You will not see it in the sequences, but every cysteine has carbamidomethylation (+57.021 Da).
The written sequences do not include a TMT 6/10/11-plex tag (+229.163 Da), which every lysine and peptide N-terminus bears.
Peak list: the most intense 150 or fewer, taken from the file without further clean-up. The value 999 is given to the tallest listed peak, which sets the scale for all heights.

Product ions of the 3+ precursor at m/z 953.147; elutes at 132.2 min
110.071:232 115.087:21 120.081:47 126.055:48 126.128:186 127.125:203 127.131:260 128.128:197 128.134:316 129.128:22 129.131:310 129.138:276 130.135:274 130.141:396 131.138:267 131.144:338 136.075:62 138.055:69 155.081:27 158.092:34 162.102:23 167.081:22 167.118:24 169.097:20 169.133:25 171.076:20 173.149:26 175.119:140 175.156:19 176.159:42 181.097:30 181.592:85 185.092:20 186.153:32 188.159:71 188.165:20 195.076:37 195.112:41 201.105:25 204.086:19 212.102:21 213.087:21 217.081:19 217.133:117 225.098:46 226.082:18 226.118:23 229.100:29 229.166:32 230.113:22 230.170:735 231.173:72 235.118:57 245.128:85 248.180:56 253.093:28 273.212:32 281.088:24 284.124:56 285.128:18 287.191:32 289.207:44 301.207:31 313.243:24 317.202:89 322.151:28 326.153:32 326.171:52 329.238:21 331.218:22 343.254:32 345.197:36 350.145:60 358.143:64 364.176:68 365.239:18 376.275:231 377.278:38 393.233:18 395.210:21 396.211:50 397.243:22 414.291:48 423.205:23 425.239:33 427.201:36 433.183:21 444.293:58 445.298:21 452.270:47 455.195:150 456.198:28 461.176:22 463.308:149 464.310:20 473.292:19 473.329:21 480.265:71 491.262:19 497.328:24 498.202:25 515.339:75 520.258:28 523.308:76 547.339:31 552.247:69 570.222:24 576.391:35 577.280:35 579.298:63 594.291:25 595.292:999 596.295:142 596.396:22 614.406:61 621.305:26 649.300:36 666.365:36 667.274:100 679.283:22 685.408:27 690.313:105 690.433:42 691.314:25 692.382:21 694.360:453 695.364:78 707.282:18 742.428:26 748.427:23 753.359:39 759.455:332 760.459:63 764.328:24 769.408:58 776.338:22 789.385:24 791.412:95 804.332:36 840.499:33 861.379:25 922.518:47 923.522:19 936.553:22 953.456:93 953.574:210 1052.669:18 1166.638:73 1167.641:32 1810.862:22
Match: SYDVPPPPMEPDHPFYS(-h2o)NISK (good, 90%)
Elemental formula: C127[13C]8H195N27[15N]2O37S | Bonds covered: 12 of 20 | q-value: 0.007 | Protein's organism: Sus scrofa | Neutral mass: 2856.419 Da | Stretches of unproven order: P6-H13, P14-F15
Assignments:
mz,ion
110.07,imm(H)
120.08,imm(F)
126.13,reporter ion
127.13,reporter ion
127.13,reporter ion
128.13,reporter ion
128.13,reporter ion
129.13,reporter ion
129.13,reporter ion
129.14,reporter ion
130.14,reporter ion
130.14,reporter ion
131.14,reporter ion
131.14,reporter ion
136.08,imm(Y)
167.12,internal-PP-CO
185.09,internal-PD-CO
195.11,internal-PP
201.11,internal-PM-CO
213.09,internal-PD
217.13,internal-PF-CO
225.10,internal-DH-CO
229.10,internal-PM
230.17,cleaved tag
231.17,cleaved tag M+1
235.12,internal-HP
245.13,internal-PF
253.09,internal-DH
289.21,a1
317.20,b1
326.15,internal-PPM
350.15,internal-PDH
358.14,internal-PME
376.28,y1
377.28,y1 M+1
423.21,internal-PPPM
445.30,y2-H2O
452.27,a2
455.20,internal-PPME
456.20,internal-PPME M+1
463.31,y2
464.31,y2 M+1
480.27,b2
520.26,internal-PPPPM
552.25,internal-PPPME
570.22,internal-PMEPD
576.39,y3
577.28,b3-H2O
595.29,b3
596.30,b3 M+1
649.30,internal-PPPPME
666.37,a4
667.27,internal-PPMEPD
690.43,y4
694.36,b4
695.36,b4 M+1
707.28,internal-PMEPDH
742.43,y5-NH3
759.46,y5
760.46,y5 M+1
791.41,b5
922.52,y6
923.52,y6 M+1
1166.64,y8
1167.64,y8 M+1

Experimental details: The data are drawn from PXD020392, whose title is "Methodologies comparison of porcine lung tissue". Sample origin: Sus scrofa domesticus. Recorded for this sample: material: lung tissue; tmt mix: control and hydrogen sulfide inhalation lung samples; fraction: fraction 4. The digestion used trypsin. Fragmentation by HCD; spectra measured on Orbitrap Fusion Lumos.